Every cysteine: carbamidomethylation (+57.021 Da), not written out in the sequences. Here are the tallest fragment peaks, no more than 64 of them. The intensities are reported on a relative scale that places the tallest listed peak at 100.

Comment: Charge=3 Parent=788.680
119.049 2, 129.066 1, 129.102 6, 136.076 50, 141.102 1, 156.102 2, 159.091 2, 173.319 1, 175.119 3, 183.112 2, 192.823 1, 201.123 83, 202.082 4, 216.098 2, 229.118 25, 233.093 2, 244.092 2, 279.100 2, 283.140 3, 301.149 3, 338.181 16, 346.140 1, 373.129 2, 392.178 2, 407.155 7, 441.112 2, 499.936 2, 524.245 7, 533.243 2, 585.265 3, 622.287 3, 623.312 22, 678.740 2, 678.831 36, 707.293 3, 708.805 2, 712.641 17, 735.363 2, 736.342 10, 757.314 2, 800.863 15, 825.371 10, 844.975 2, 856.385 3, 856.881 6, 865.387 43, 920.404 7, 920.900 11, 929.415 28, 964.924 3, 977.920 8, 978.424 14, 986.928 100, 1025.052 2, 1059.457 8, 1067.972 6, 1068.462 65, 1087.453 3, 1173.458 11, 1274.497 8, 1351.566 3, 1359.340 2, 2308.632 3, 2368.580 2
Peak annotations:
y1 +R	175.119
y2 +Y	338.181
y4 +GE	524.245
y5 +V	623.312
y7 +SD	825.371
y10 2+ +RFD	622.287
y11 2+ +L	678.831
y12 2+ +D	736.342
y13 2+ +E	800.863
y14 2+ +E	865.387
y15 2+ +Q	929.415
y16 2+ +N[Deamidated]	986.928
y17 2+ +Y	1068.462
y17 3+	712.641
b2 +DI	229.118
b3 +Y	392.178
b15 2+	920.900
y14-H2O 2+	856.385
y14-NH3 2+	856.881
y15-H2O 2+	920.404
y16-H2O 2+	977.920
y16-NH3 2+	978.424
y17-H2O 2+	1059.457
a2	201.123
internal N[Deamidated]Q-CO	216.098
internal N[Deamidated]Q	244.092
internal YN[Deamidated]Q	407.155
imm Y	136.076
Best match: DIYN[Deamidated]QEEDLRFDSDVGEYR
Assignment confidence: secure, 98%
Mods: deamidation on N4; Theoretical neutral mass: 2363.0190 Da; Explained intensity: 86%; Bonds covered: 13 of 18; Protein: HLA class II histocompatibility antigen, DR beta 5 chain (HLA-DRB5, Q30154); Protein positions: 59-77; Neutral mass: 2363.018 Da; Order not fixed by the main ion series: D1-I2, R10-D12, S13-D14, G16-E17

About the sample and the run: Species: Homo sapiens. The enzyme used for digestion was trypsin. Which fragmentation method? HCD.